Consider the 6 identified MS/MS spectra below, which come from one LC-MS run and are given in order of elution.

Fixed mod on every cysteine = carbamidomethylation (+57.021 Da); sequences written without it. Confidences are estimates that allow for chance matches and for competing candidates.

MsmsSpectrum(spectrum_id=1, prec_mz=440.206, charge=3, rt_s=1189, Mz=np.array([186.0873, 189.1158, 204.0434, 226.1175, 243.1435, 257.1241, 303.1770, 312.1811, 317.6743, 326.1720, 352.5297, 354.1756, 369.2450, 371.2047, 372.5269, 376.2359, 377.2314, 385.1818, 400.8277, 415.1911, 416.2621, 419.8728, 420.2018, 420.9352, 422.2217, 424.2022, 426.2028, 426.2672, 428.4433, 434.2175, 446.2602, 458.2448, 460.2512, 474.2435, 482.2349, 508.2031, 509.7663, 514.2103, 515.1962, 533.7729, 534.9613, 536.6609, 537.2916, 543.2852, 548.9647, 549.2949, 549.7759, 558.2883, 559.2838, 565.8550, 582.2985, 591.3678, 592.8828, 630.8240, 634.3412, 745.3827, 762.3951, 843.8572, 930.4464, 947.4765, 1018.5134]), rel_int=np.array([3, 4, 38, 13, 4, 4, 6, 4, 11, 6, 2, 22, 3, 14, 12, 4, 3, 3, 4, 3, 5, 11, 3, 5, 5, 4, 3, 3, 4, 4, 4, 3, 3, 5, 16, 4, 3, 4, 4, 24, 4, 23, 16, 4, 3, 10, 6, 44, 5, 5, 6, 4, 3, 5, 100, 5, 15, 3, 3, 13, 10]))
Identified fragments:
312.1811,y(2)
537.2916,y(4)
634.3412,y(5)
317.6743,y(5)²⁺
762.3951,y(6)
947.4765,y(8)
474.2435,y(8)²⁺
1018.5134,y(9)
509.7663,y(9)²⁺
558.2883,y(10)²⁺
372.5269,y(10)³⁺
204.0434,b(1)
745.3827,y(6)-NH3
930.4464,y(8)-NH3
549.7759,y(10)-NH3²⁺
186.0873,int(GQ)
226.1175,int(QP)
257.1241,int(QQ)
354.1756,int(QQP)
385.1818,int(AGQQ)
482.2349,int(PAGQQ)
Peptide candidates:
#1 (+43.01)-CPAGQQPPQHR: 99%
Molecular formula: C53H83N21O17S
Source protein: Neurabin-2 (PPP1R9B, Q96SB3)

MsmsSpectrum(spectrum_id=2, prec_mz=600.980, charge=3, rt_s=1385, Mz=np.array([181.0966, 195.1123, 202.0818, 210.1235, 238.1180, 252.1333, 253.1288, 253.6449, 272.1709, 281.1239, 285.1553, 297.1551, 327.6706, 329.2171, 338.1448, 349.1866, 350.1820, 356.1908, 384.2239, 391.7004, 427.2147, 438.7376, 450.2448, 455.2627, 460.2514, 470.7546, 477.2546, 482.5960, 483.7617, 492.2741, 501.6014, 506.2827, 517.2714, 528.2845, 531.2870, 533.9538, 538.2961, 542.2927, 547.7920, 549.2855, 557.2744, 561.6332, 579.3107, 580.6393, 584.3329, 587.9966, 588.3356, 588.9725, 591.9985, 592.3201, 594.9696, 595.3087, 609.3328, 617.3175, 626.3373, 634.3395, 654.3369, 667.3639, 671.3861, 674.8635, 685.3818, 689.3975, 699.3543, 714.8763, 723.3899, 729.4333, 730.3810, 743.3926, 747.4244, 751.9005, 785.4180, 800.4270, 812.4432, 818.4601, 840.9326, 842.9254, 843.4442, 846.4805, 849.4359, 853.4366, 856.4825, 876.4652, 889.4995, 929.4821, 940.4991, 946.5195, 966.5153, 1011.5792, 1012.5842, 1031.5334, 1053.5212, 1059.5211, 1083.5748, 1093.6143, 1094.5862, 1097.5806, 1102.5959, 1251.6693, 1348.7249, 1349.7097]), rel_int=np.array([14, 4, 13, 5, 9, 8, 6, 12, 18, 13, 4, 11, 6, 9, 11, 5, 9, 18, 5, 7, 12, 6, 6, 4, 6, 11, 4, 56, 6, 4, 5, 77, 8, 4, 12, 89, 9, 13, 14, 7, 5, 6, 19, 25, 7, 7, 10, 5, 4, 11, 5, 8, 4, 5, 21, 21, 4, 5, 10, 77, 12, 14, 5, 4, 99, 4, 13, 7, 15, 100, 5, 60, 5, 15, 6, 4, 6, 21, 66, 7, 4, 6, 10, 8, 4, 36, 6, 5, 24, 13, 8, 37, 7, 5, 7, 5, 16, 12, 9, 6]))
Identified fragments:
272.1709,y(2)
506.2827,y(4)
253.6449,y(4)²⁺
634.3395,y(5)
747.4244,y(6)
818.4601,y(7)
889.4995,y(8)
946.5195,y(9)
1083.5748,y(10)
542.2927,y(10)²⁺
1251.6693,y(12)
626.3373,y(12)²⁺
1348.7249,y(13)
674.8635,y(13)²⁺
723.3899,y(14)²⁺
751.9005,y(15)²⁺
501.6014,y(15)³⁺
800.4270,y(16)²⁺
533.9538,y(16)³⁺
202.0818,b(2)
617.3175,y(5)-NH3
714.8763,y(14)-NH3²⁺
743.3926,y(15)-NH3²⁺
281.1239,b(3)-H2O
338.1448,b(4)-H2O
594.9696,parent-H2O³⁺
595.3087,parent-NH3³⁺
195.1123,int(PP)
252.1333,int(PGP)
349.1866,int(PGPP)
384.2239,int(AALQ)
Peptide candidates:
#1 (+43.01)-GTPGPPPAHGAALQPHPR: 99%
Molecular formula: C79H121N27O22
Source protein: Thyroid receptor-interacting protein 6 (TRIP6, Q15654)

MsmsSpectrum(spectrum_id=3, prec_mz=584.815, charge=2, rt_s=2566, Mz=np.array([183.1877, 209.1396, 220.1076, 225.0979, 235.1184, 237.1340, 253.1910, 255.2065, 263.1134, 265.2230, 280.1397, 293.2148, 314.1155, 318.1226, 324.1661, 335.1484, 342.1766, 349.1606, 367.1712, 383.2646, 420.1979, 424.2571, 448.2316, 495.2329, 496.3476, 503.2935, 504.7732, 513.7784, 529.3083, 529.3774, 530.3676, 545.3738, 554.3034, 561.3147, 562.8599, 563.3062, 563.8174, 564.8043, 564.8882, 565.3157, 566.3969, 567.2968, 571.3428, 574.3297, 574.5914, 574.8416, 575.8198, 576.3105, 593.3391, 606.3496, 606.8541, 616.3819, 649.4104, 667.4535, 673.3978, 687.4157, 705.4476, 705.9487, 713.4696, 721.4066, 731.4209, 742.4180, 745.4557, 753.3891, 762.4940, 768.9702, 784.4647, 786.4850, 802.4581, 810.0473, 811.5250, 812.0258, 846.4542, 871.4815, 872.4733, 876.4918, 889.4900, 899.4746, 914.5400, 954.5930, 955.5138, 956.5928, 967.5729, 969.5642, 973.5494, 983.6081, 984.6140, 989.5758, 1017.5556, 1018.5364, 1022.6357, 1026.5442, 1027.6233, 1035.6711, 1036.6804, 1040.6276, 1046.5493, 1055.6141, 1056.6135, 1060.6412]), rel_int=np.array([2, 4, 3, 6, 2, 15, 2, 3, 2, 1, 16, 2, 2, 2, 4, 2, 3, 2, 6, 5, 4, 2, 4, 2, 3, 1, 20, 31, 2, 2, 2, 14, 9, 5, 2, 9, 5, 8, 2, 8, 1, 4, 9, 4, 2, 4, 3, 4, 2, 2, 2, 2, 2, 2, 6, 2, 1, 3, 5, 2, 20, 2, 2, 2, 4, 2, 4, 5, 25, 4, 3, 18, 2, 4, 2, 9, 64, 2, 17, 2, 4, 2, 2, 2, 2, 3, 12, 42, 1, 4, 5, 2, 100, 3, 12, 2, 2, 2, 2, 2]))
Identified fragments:
335.1484,y(2)
448.2316,y(3)
561.3147,y(4)
731.4209,y(6)
802.4581,y(7)
889.4900,y(8)
1026.5442,y(9)
513.7784,y(9)²⁺
280.1397,b(2)
367.1712,b(3)
495.2329,b(5)
318.1226,y(2)-NH3
871.4815,y(8)-H2O
504.7732,y(9)-H2O²⁺
349.1606,b(3)-H2O
420.1979,b(4)-H2O
Peptide candidates:
#1 (+43.01)-VHSAGLLLCR: 99%
Molecular formula: C49H85N17O14S
Source protein: Protein GREB1 (GREB1, Q4ZG55)

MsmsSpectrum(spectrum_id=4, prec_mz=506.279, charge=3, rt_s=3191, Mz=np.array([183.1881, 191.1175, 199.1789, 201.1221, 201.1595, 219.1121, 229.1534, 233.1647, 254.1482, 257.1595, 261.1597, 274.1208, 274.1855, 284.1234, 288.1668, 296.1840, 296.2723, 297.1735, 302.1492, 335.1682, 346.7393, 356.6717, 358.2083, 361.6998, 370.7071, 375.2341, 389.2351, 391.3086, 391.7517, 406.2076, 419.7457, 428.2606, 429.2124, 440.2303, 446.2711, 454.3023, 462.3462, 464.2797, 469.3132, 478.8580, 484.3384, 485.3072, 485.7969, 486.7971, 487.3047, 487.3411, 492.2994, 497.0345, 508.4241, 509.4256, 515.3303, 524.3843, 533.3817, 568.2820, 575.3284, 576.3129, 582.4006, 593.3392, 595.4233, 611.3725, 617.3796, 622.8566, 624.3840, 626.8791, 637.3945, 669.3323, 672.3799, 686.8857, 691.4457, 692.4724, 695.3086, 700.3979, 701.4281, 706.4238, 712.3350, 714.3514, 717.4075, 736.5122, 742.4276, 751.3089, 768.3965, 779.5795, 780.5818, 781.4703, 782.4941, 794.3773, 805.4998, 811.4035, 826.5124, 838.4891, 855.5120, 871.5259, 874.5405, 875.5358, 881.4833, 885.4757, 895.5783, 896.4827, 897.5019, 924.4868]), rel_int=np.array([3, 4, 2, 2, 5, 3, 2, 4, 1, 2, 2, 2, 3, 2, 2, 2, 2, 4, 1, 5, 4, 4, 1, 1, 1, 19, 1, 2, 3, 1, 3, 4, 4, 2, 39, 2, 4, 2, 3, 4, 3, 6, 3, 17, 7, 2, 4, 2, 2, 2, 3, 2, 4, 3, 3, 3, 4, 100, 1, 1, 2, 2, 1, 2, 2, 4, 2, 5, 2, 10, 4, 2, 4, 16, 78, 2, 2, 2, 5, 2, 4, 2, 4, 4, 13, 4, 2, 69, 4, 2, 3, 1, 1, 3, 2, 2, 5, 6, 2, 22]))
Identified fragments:
274.1855,y(2)
375.2341,y(3)
446.2711,y(4)
593.3392,y(5)
297.1735,y(5)²⁺
706.4238,y(6)
622.8566,y(11)²⁺
686.8857,y(12)²⁺
712.3350,b(6)
356.6717,b(6)²⁺
811.4035,b(7)
406.2076,b(7)²⁺
924.4868,b(8)
257.1595,y(2)-NH3
358.2083,y(3)-NH3
428.2606,y(4)-H2O
575.3284,y(5)-H2O
576.3129,y(5)-NH3
288.1668,y(5)-H2O²⁺
695.3086,b(6)-NH3
794.3773,b(7)-NH3
191.1175,int(FA-CO)
201.1221,int(TV)
219.1121,int(FA)
233.1647,int(IF-CO)
261.1597,int(IF)
284.1234,int(PAD)
Peptide candidates:
#1 (+43.01)-TQRPADVIFATVR: 99%
Molecular formula: C66H109N21O20
Source protein: DNA replication licensing factor MCM7 (MCM7, P33993)

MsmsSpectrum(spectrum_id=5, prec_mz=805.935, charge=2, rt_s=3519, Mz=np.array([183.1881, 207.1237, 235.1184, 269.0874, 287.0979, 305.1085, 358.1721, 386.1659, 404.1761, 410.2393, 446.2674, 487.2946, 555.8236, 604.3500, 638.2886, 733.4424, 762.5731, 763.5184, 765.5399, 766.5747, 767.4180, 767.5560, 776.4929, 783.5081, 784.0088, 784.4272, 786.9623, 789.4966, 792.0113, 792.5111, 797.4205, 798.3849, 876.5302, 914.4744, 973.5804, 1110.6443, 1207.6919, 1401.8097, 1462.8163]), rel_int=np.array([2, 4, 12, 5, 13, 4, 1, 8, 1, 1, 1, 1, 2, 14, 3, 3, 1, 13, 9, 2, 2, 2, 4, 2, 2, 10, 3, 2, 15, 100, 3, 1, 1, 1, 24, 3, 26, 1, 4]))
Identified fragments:
876.5302,y(7)
973.5804,y(8)
487.2946,y(8)²⁺
1110.6443,y(9)
555.8236,y(9)²⁺
1207.6919,y(10)
604.3500,y(10)²⁺
305.1085,b(3)
404.1761,b(4)
638.2886,b(6)
1462.8163,y(13)-H2O
287.0979,b(3)-H2O
386.1659,b(4)-H2O
797.4205,parent-NH3²⁺
Peptide candidates:
#1 (+43.01)-SSSVPHPFQVTLLR: 90%
Molecular formula: C72H115N21O21
Source protein: Rho guanine nucleotide exchange factor 16 (ARHGEF16, Q5VV41)

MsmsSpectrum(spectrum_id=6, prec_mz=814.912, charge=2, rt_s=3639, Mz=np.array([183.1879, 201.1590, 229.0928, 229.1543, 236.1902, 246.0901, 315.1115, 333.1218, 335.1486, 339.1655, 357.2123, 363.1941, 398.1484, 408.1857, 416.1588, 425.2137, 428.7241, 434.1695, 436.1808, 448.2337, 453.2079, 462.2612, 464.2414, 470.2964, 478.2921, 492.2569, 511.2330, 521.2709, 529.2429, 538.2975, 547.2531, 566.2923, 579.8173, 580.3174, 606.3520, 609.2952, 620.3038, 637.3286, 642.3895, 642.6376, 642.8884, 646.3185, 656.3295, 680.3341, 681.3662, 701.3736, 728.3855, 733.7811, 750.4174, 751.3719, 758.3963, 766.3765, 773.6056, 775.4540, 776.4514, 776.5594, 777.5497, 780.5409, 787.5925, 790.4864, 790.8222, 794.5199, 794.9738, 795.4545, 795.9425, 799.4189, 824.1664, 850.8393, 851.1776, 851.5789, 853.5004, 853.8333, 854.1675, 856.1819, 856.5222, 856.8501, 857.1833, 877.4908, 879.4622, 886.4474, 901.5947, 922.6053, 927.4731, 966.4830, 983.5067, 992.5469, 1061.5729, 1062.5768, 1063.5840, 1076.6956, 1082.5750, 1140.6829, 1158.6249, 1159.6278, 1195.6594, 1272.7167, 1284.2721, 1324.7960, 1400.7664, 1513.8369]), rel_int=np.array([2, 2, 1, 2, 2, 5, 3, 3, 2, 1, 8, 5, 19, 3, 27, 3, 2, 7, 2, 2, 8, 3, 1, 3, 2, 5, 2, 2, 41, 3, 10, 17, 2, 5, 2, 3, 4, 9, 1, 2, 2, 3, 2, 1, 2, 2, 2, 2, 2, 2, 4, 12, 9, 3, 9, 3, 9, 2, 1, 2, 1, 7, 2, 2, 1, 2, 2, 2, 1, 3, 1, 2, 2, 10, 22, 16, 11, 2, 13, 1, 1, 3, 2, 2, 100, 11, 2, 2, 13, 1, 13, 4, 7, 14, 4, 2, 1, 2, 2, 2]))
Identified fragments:
335.1486,y(2)
448.2337,y(3)
701.3736,y(6)
758.3963,y(7)
886.4474,y(8)
983.5067,y(9)
492.2569,y(9)²⁺
1082.5750,y(10)
1195.6594,y(11)
246.0901,b(2)
333.1218,b(3)
434.1695,b(4)
547.2531,b(5)
646.3185,b(6)
966.4830,y(9)-NH3
315.1115,b(3)-H2O
416.1588,b(4)-H2O
529.2429,b(5)-H2O
Peptide candidates:
#1 (+43.01)-AMSTLVPQGGPVLCR: 99%
Molecular formula: C68H117N21O21S2
Source protein: Metastasis-associated protein MTA2 (MTA2, O94776)

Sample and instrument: The sample is from Homo sapiens. Sample details: strain: BT-474; material: cultured breast cancer cells; extract: full proteome, hydrophilic strong anion exchange fractionation; fraction: 1. The peptides result from digestion with trypsin. For these spectra the fragmentation method was HCD.